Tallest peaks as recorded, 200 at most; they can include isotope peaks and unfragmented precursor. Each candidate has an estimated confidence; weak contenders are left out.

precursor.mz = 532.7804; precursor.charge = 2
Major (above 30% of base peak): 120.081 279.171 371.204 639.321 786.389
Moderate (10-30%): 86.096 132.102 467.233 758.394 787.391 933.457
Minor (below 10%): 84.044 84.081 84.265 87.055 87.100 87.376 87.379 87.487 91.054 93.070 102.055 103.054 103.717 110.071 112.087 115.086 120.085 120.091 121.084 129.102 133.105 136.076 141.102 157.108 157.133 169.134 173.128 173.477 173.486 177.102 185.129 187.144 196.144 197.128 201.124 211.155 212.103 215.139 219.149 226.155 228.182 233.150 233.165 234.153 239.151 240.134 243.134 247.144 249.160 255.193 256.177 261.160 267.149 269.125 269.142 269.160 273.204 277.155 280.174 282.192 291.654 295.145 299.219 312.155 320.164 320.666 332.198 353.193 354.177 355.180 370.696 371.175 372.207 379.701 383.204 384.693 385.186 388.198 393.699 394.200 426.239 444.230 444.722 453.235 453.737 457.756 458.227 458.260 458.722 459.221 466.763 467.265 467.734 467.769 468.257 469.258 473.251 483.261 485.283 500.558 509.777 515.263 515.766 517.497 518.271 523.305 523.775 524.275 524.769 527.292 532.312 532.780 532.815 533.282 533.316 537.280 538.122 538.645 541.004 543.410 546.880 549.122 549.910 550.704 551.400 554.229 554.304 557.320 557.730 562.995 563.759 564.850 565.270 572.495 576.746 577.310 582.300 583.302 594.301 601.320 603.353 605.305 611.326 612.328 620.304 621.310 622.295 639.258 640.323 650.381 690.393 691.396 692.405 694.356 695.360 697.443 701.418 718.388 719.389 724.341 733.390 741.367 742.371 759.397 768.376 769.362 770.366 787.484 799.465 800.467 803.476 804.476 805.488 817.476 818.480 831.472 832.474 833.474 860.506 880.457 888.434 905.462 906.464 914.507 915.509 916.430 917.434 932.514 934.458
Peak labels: y1 (132.10) | y2 (279.17) | y3 (426.24) | y4 (483.26) | y6 (694.36) | b2 (256.18) | b3 (371.20) | b4 (468.26) | b5 (582.30) | b5²⁺ (291.65) | b6 (639.32) | b6²⁺ (320.16) | b7 (786.39) | b7²⁺ (393.70) | b8 (933.46) | b8²⁺ (467.23) | y2-H2O (261.16) | b2-NH3 (239.15) | b3-H2O (353.19) | b3-NH3 (354.18) | b5-NH3 (565.27) | b6-H2O (621.31) | b6-NH3 (622.30) | b7-H2O (768.38) | b7-NH3 (769.36) | b7-H2O²⁺ (384.69) | b7-NH3²⁺ (385.19) | b8-NH3 (916.43) | b8-H2O²⁺ (458.23) | b8-NH3²⁺ (458.72) | a2 (228.18) | a5 (554.30) | a6 (611.33) | a7 (758.39) | a8 (905.46) | prec-H2O²⁺ (523.78) | prec²⁺ (532.78) | int(PN) (212.10) | int(FF-CO) (267.15) | int(PNG) (269.13) | int(FF) (295.15) | int(VDP) (312.16) | imm L/I (86.10) | imm N (87.06) | imm R-NH3 (112.09) | imm F (120.08) | imm L/I+i (87.10) | imm F+i (121.08) | y1+i (133.11) | y2+i (280.17) | b6²⁺+i (320.67) | b3-NH3+i (355.18) | b3+i (372.21) | b7²⁺+i (394.20) | b8-NH3²⁺+i (459.22) | b8²⁺+i (467.73) | b4+i (469.26) | prec-H2O²⁺+i (524.28) | prec²⁺+i (533.28) | b5+i (583.30) | a6+i (612.33) | b6+i (640.32) | y6+i (695.36) | a7+i (759.40) | b7-NH3+i (770.37) | b7+i (787.39) | a8+i (906.46) | b8-NH3+i (917.43) | b8+i (934.46)
Best match: RVDPNGFFL, probability 0.99
Mods: none
Formula: C50H73N13O13
Calculated monoisotopic mass: 1063.5451 Da
Share of listed intensity explained: 79%
Bond coverage: 7 of 8
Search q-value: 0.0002
Protein: 1-phosphatidylinositol 4,5-bisphosphate phosphodiesterase beta-3 (PLCB3, Q01970)
Location: 44-52
Protein's organism: Homo sapiens
Order not fixed by the main ion series: R1-V2
Another precursor seems to contribute: FVDRSLLTL/2 at m/z 532.31, with y2 (233.15) | b2 (247.14) | b4 (518.27) | b5 (605.31) | b6 (718.39) | y7 (817.48) | b7 (831.47) | b8 (932.51)

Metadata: Material from Homo sapiens was analysed. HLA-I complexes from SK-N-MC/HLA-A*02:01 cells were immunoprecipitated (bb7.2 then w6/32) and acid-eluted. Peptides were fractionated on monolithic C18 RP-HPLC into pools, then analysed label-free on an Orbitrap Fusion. Experimental condition: run type: fraction series; strain: SK-N-MC expressing HLA-A*02:01; material: cells; health: Ewing sarcoma; treatment: interferon gamma; dose: 100 IU/mL; time: 24 h; extract: HLA class I peptides (bb7.2 immunoprecipitation); fraction: 9. Take into account that no protease digestion was applied to these peptides. Fragmentation was carried out by HCD, with Orbitrap Fusion as the instrument.